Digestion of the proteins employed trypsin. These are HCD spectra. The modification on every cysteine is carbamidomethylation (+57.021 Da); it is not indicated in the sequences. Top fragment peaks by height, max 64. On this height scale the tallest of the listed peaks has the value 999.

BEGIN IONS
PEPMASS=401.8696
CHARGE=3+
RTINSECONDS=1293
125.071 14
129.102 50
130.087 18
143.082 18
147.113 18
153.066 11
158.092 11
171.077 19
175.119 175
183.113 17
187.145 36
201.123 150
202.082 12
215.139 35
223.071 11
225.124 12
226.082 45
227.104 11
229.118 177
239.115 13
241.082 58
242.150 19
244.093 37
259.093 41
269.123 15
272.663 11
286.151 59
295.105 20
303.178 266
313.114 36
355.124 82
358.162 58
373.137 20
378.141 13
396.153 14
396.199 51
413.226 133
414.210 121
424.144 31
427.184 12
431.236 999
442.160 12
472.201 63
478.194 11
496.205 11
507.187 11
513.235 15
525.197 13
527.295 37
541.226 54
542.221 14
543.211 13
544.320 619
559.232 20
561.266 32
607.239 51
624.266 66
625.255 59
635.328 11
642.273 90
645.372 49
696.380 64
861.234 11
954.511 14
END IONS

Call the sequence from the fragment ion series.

Charge 3+ and m/z 401.8696 put the neutral mass of the precursor at 1202.587 Da.

y series from the C-terminal end, starting value H2O + H+ (19.018):
y1 175.119: +156.101 = R
y2 303.178: +128.059 = Q
y3 431.236: +128.058 = Q
y4 544.320: +113.084 = L/I
y5 645.372: +101.052 = T
Intact peptide (MH+) less the final y ion: 558.22 = a stretch of undetermined residues

The b series goes from the N-terminus, and its starting value is a proton (1.007):
b2 229.118: +228.111 = a gap, perhaps D + L/I, or E + V, or M + P
b3 358.162: +129.044 = E
b4 472.201: +114.039 = N
b5 559.232: +87.031 = S

The steps fix [228.111]ENSTLQQR, where a mass stands for residues that they leave open. Leu and Ile weigh the same, so both are written L.

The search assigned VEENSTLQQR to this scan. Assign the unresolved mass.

Gap 228.111 -> VE (228.111)
Whole peptide: calculated 1202.589 Da, measured 1202.587.

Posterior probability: 99%
Peak assignments: y3 at 431.236; y4 at 544.320; y2 at 303.178; b2 at 229.118; y1 at 175.119; a2 at 201.123; y3-H2O at 413.226; y3-NH3 at 414.210; b6-H2O at 642.273; int(EEN-H2O) at 355.124; b4 at 472.201; y2-NH3 at 286.151; int(EE-H2O) at 241.082; b3 at 358.162; b5-H2O at 541.226; precursor-NH3+++ at 396.199; y5 at 645.372; int(EN-H2O) at 226.082; int(EE) at 259.093; int(EN) at 244.093; y4-NH3 at 527.295; int(TL-CO) at 187.145; int(TL) at 215.139; b5 at 559.232; int(EEN) at 373.137; int(LQ) at 242.150; int(NS) at 202.082; y4++ at 272.663; y1-NH3 at 158.092